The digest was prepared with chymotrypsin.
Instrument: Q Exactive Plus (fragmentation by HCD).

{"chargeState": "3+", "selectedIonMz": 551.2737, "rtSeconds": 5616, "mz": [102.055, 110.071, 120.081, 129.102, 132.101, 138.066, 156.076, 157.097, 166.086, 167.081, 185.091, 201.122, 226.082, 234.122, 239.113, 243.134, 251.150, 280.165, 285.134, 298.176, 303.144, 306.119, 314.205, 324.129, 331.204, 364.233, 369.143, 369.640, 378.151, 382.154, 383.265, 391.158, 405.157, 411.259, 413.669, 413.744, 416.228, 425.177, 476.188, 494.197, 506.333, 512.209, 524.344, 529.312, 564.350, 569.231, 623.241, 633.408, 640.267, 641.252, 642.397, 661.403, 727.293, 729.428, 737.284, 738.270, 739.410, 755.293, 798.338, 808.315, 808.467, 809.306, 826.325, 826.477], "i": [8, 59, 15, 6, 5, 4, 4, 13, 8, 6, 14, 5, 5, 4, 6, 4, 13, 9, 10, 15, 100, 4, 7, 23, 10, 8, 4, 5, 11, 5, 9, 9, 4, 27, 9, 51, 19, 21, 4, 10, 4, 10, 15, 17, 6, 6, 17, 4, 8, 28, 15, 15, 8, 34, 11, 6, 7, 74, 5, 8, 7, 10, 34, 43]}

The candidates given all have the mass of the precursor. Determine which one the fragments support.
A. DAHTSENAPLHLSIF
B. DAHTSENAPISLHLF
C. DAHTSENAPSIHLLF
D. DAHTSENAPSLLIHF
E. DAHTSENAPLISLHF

D
For the b and y ions, the match counts are 12 for A, 14 for B, 14 for C, 16 for D and 14 for E.

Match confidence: firm
Interpreted peaks: Imm-E (102.055), Imm-H (110.071), Imm-F (120.081), internal-PS-CO (157.097), y1 (166.086), internal-PS-H2O (167.081), internal-PS (185.091), internal-SL (201.122), internal-HT (239.113), internal-IH (251.150), internal-PSL-H2O (280.165), y2-H2O (285.134), internal-PSL (298.176), y2 (303.144), b3-H2O (306.119), internal-SLL (314.205), b3 (324.129), internal-LIH (364.233), b7-H2O++ (369.143), b7-NH3++ (369.640), b7++ (378.151), b8-NH3++ (405.157), internal-PSLL (411.259), b8++ (413.669), y7++ (413.744), y3 (416.228), b4 (425.177), b5-H2O (494.197), b5 (512.209), internal-PSLLI (524.344), y4 (529.312), b6-H2O (623.241), b6 (641.252), y5 (642.397), internal-PSLLIH (661.403), y6 (729.428), b7-H2O (737.284), b7-NH3 (738.270), b7 (755.293), a8 (798.338), b8-H2O (808.315), y7-H2O (808.467), b8-NH3 (809.306), b8 (826.325), y7 (826.477)